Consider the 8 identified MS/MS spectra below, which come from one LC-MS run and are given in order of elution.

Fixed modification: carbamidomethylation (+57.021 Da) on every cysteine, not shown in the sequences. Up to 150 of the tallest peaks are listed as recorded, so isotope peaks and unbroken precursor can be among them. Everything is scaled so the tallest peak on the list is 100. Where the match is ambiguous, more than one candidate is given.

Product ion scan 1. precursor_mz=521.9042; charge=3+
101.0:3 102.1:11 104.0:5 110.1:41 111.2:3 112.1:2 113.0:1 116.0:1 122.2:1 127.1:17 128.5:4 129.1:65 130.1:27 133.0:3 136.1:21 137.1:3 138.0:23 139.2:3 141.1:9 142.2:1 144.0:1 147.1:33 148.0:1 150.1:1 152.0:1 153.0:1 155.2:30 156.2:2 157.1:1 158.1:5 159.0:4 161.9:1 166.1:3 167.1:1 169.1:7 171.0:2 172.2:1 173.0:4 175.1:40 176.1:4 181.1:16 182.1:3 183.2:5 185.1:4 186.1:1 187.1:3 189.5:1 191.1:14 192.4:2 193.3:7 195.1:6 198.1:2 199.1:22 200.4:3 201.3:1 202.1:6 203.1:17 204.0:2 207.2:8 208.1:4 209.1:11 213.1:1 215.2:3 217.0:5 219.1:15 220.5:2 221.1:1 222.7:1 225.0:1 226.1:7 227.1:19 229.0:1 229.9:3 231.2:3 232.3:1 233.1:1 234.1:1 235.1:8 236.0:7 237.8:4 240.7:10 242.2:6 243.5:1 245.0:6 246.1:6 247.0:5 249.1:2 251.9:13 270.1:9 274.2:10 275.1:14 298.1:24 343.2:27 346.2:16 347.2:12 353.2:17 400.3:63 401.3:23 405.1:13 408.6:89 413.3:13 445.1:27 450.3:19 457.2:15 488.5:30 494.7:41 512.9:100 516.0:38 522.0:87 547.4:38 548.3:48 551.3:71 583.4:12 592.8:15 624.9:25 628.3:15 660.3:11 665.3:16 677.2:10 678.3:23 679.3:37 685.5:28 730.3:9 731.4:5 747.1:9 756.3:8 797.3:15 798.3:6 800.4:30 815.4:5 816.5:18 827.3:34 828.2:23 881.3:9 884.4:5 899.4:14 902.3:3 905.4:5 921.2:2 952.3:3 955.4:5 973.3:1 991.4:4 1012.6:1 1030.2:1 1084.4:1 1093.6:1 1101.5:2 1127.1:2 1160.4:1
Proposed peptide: EDAM[+15.9949]AMVDHCLKK
Match probability: 0.99
Modifications: oxidation on M4
Peak labels: 147.1 [y1], 275.1 [y2], 548.3 [y4], 685.5 [y5], 343.2 [y5++], 800.4 [y6], 899.4 [y7], 450.3 [y7++], 551.3 [y9++], 624.9 [y10++], 660.3 [y11++], 245.0 [b2], 665.3 [b6], 129.1 [y1-H2O], 227.1 [b2-H2O], 298.1 [b3-H2O], 445.1 [b4-H2O], 102.1 [a1], 104.0 [imm. M], 110.1 [imm. H]

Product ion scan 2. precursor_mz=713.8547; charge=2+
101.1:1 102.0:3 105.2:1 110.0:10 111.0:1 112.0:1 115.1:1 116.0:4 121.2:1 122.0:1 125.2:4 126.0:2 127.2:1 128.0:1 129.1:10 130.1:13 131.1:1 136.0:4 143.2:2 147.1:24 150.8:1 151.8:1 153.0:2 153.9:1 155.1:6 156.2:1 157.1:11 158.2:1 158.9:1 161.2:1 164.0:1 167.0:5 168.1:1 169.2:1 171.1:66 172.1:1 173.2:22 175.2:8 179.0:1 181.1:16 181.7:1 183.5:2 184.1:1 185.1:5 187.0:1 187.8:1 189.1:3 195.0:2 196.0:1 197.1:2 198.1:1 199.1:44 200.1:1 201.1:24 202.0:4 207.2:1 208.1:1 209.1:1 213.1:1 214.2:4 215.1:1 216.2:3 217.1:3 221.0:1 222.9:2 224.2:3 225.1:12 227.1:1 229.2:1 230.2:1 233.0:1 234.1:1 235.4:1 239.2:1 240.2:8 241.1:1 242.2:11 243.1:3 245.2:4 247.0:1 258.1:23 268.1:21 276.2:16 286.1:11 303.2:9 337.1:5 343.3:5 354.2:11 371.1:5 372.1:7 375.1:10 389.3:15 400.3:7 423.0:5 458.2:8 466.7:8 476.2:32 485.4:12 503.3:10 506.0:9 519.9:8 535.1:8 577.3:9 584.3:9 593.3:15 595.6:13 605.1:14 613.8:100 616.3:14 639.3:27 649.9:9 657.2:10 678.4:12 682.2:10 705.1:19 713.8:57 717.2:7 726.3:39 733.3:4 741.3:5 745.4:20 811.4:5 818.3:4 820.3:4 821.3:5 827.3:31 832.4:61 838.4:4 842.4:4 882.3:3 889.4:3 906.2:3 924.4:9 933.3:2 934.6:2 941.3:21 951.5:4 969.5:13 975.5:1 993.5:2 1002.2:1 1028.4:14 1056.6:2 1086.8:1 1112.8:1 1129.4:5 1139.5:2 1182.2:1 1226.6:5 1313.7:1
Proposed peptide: LSPTSNTSYSLEK
Match probability: 0.99
Modifications: none
Peak labels: 147.1 [y1], 276.2 [y2], 389.3 [y3], 476.2 [y4], 639.3 [y5], 726.3 [y6], 827.3 [y7], 941.3 [y8], 1028.4 [y9], 1129.4 [y10], 1226.6 [y11], 613.8 [y11++], 657.2 [y12++], 201.1 [b2], 951.5 [b9], 129.1 [y1-H2O], 258.1 [y2-H2O], 372.1 [y3-NH3], 924.4 [y8-NH3], 173.2 [a2], 458.2 [a5 or y4-H2O], 705.1 [parent-H2O++], 136.0 [imm. Y]

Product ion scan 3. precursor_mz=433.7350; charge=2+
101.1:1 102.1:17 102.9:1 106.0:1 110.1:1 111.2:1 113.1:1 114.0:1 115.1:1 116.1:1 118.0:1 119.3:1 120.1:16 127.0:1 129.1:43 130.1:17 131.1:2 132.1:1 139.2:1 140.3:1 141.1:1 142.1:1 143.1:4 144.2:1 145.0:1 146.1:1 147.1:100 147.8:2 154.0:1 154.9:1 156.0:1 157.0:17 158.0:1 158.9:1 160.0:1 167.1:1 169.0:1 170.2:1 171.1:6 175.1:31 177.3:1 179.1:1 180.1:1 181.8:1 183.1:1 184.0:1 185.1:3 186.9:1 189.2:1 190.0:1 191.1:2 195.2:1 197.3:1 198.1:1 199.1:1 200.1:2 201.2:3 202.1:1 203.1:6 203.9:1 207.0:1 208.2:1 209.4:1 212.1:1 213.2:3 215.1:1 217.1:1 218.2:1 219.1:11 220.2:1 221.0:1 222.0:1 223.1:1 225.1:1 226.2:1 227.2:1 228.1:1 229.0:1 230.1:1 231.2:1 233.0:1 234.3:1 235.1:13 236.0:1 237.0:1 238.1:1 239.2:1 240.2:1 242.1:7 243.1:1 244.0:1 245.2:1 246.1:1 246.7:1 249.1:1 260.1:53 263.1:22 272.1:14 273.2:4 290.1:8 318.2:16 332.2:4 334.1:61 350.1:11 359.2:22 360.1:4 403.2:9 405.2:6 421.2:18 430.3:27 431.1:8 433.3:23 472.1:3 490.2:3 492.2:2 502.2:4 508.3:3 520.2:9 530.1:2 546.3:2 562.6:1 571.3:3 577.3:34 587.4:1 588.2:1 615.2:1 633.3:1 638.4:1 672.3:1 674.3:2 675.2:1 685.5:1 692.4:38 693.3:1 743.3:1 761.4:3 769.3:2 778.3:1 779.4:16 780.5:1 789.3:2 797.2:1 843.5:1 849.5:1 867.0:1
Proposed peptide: SSDFAVLK
Match probability: 0.99
Modifications: none
Peak labels: 260.1 [y2], 359.2 [y3], 430.3 [y4], 577.3 [y5], 692.4 [y6], 779.4 [y7], 175.1 [b2], 290.1 [b3], 508.3 [b5], 129.1 [y1-H2O], 242.1 [y2-H2O], 761.4 [y7-H2O], 157.0 [b2-H2O], 272.1 [b3-H2O], 490.2 [b5-H2O], 147.1 [y1 or a2], 120.1 [imm. F], 360.1 [y3 isotope], 431.1 [y4 isotope], 693.3 [y6 isotope], 780.5 [y7 isotope]

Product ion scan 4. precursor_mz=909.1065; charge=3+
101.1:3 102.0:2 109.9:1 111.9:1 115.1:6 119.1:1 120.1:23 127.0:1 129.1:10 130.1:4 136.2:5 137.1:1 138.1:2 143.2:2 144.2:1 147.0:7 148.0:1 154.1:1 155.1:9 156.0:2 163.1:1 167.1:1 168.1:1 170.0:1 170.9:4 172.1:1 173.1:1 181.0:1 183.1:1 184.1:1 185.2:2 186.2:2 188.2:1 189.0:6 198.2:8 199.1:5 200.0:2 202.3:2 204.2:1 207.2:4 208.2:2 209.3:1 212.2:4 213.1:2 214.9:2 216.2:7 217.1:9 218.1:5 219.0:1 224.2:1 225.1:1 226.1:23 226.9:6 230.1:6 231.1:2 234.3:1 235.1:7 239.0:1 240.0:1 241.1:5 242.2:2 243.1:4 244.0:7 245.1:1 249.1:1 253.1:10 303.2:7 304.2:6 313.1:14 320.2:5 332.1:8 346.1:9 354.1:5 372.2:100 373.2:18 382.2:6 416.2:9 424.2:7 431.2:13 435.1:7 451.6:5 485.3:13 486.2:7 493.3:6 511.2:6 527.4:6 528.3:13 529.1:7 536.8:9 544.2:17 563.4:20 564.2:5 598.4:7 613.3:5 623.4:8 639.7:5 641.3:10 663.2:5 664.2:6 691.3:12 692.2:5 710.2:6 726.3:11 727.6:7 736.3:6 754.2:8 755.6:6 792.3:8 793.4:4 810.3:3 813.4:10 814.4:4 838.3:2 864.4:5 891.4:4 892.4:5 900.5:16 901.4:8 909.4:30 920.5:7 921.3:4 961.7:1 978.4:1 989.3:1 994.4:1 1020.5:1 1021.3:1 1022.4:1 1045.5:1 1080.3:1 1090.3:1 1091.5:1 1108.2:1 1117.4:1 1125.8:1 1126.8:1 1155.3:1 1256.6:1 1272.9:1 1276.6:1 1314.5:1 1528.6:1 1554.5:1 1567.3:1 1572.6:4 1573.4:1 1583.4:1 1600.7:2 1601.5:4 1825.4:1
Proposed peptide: YRDQQTQTSFSEEPQSSQLLPGAK
Match probability: 0.99
Modifications: none
Peak labels: 147.0 [y1], 372.2 [y4], 485.3 [y5], 243.1 [y5++], 598.4 [y6], 726.3 [y7], 813.4 [y8], 900.5 [y9], 563.4 [y11++], 320.2 [b2], 435.1 [b3], 691.3 [b5], 346.1 [b5++], 920.5 [b7], 1600.7 [b13], 129.1 [y1-H2O], 354.1 [y4-H2O], 303.2 [b2-NH3], 892.4 [a7], 120.1 [imm. F], 373.2 [y4 isotope], 692.2 [b5 isotope], 814.4 [y8 isotope], 901.4 [y9 isotope], 921.3 [b7 isotope]

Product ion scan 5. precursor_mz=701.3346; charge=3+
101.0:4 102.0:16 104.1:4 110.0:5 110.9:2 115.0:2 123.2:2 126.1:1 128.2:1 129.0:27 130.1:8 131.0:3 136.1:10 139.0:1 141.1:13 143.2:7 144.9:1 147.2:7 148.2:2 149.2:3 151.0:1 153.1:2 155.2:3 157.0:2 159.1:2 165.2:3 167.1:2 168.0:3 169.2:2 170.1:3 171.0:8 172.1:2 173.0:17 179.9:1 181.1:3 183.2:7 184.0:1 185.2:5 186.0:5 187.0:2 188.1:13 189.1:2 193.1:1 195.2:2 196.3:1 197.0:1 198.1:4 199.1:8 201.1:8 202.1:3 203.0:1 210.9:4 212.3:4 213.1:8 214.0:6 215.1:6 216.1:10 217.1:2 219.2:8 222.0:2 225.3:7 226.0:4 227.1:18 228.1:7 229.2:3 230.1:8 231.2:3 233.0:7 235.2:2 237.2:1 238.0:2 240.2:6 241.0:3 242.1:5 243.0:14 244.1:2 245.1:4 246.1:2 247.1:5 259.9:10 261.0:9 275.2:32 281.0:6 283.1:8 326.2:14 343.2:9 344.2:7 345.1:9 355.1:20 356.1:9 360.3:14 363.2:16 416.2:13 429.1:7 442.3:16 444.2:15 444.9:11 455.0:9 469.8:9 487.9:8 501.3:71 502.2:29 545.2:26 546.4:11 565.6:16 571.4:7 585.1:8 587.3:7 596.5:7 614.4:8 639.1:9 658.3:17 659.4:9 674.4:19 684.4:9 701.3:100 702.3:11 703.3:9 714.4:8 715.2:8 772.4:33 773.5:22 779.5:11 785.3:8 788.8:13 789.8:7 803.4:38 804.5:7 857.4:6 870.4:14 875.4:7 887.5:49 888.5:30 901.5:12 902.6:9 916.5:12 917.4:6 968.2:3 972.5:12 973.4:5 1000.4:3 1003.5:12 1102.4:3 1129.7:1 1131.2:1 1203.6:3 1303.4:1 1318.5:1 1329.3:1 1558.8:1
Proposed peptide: NTM[+15.9949]YMQNTVSLEEELRK
Match probability: 0.99
Modifications: oxidation on M3
Peak labels: 147.2 [y1], 416.2 [y3], 545.2 [y4], 674.4 [y5], 803.4 [y6], 916.5 [y7], 1003.5 [y8], 1102.4 [y9], 1203.6 [y10], 788.8 [y13++], 870.4 [y14++], 216.1 [b2], 363.2 [b3], 785.3 [b6], 1000.4 [b8], 779.5 [b13++], 129.0 [y1-H2O], 198.1 [b2-H2O], 199.1 [b2-NH3], 345.1 [b3-H2O], 188.1 [a2], 104.1 [imm. M], 136.1 [imm. Y], 546.4 [y4 isotope], 804.5 [y6 isotope], 917.4 [y7 isotope]

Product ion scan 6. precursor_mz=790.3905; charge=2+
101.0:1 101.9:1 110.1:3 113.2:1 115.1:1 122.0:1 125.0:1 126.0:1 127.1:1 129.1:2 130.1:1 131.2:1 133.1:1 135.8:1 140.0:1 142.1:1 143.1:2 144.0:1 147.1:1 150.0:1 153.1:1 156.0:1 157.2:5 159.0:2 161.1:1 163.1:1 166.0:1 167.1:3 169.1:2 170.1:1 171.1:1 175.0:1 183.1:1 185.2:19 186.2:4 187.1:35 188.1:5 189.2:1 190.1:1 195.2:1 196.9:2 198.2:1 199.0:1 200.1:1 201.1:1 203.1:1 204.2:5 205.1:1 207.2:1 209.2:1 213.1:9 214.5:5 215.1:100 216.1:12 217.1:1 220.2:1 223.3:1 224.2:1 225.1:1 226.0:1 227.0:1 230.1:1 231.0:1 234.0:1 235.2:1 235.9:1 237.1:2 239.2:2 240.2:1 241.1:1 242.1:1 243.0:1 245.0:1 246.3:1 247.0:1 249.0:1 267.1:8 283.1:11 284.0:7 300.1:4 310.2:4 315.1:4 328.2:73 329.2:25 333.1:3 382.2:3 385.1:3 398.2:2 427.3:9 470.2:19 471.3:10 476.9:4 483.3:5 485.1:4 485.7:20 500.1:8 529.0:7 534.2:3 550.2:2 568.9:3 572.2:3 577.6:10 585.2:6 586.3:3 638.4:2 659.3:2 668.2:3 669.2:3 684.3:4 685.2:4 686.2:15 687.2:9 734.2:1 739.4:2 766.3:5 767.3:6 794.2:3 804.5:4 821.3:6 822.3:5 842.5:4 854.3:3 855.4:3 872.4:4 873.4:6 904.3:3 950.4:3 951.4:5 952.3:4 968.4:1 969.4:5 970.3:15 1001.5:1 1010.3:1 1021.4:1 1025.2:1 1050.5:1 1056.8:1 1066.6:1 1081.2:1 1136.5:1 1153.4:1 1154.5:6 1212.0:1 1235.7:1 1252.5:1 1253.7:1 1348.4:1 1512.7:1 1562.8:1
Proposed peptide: DVIVPSPWTDHEGK
Match probability: 0.99
Modifications: none
Peak labels: 204.2 [y2], 333.1 [y3], 470.2 [y4], 585.2 [y5], 686.2 [y6], 872.4 [y7], 969.4 [y8], 485.7 [y8++], 577.6 [y10++], 215.1 [b2], 328.2 [b3], 427.3 [b4], 315.1 [y3-H2O], 668.2 [y6-H2O], 951.4 [y8-H2O], 310.2 [b3-H2O], 187.1 [a2], 300.1 [a3], 110.1 [imm. H], 687.2 [y6 isotope]

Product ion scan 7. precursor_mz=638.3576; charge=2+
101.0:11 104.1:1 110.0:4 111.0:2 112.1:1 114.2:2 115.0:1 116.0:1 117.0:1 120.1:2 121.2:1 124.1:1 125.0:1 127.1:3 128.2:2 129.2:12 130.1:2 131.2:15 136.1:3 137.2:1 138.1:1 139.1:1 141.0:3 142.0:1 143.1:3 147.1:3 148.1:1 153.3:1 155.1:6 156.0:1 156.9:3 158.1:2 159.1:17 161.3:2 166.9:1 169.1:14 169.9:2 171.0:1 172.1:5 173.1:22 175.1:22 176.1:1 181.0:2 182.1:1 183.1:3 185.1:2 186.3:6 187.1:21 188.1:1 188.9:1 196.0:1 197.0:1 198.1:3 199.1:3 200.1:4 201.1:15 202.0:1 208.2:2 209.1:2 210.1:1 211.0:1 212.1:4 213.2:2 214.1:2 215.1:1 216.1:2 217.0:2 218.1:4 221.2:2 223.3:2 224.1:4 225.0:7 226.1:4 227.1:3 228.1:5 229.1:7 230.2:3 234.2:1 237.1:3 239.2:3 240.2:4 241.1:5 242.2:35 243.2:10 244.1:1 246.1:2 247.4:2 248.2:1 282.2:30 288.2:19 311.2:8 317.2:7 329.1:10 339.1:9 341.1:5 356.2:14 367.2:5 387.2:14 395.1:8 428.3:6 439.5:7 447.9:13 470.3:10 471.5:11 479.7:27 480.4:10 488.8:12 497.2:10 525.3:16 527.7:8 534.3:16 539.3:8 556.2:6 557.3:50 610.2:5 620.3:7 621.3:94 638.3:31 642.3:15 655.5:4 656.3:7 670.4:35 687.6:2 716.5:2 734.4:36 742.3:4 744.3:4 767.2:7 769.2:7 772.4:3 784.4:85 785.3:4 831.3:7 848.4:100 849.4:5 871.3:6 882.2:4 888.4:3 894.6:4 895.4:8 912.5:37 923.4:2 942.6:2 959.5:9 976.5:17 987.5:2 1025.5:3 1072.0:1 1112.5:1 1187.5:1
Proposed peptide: VSLQNLSM[+15.9949]VLR
Match probability: 0.99
Modifications: oxidation on M8
Peak labels: 175.1 [y1], 288.2 [y2], 387.2 [y3], 534.3 [y4], 621.3 [y5], 311.2 [y5++], 734.4 [y6], 848.4 [y7], 976.5 [y8], 488.8 [y8++], 187.1 [b2], 428.3 [b4], 655.5 [b6], 742.3 [b7], 959.5 [y8-NH3], 479.7 [y8-H2O++], 169.1 [b2-H2O], 282.2 [b3-H2O], 525.3 [b5-NH3], 871.3 [b8-H2O], 159.1 [a2], 849.4 [y7 isotope]

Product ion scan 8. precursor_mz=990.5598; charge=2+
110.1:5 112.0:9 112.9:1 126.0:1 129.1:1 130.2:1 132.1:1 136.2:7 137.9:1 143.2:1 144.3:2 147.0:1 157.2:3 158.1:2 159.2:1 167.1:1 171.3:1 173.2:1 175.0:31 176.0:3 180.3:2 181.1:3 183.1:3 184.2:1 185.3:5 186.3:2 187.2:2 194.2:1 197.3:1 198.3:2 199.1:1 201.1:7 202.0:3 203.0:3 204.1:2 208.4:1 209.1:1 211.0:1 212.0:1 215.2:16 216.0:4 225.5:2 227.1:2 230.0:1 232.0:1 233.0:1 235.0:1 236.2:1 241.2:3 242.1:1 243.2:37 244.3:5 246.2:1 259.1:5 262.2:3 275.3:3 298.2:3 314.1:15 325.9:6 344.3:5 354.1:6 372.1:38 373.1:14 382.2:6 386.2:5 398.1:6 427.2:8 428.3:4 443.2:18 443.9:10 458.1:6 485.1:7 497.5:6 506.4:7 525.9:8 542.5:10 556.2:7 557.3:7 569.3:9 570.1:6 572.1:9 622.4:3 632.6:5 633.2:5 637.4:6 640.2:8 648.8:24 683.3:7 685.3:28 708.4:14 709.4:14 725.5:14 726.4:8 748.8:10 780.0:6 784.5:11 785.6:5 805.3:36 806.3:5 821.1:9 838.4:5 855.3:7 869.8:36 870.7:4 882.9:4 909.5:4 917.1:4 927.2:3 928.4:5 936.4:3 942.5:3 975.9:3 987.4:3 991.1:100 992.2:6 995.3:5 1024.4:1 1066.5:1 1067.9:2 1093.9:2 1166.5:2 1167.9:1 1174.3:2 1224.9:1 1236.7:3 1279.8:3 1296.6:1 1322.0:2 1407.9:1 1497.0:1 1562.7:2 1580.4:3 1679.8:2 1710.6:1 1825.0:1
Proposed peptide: LEEIAELVASSLPSPLRR
Match probability: 0.99
Modifications: none
Peak labels: 175.0 [y1], 725.5 [y6], 838.4 [y7], 542.5 [y10++], 648.8 [y12++], 805.3 [y15++], 869.8 [y16++], 243.2 [b2], 372.1 [b3], 485.1 [b4], 556.2 [b5], 685.3 [b6], 314.1 [y2-NH3], 427.2 [y3-NH3], 708.4 [y6-NH3], 1066.5 [y10-NH3], 1407.9 [y13-NH3], 354.1 [b3-H2O], 215.2 [a2], 726.4 [y6 isotope]

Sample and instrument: Cleaved with trypsin. The spectra were recorded on Orbitrap Fusion Lumos. Expect fragment mass errors of up to 0.5 m/z.